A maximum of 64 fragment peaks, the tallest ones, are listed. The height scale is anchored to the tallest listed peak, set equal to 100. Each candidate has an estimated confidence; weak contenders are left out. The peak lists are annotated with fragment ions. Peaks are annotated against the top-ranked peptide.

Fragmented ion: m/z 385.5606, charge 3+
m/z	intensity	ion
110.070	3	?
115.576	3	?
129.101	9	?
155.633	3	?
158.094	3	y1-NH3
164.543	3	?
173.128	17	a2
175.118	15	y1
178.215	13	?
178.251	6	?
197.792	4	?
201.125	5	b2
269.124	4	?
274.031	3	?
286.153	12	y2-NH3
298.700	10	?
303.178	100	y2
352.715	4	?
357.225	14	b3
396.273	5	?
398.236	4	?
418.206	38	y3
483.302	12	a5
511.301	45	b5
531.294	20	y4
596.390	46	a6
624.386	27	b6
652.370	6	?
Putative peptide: SLRPGIIDQR (high, 99%)
Modified residues: none | Monoisotopic mass: 1153.6568 Da | Error: +2.8 ppm | Explained intensity: 82% | Bond coverage: 7 of 9 | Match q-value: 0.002

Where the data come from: The origin of the sample is Pyropia haitanensis. Peptides were produced with trypsin as the protease. How were the spectra acquired? On Orbitrap Fusion Lumos, using HCD.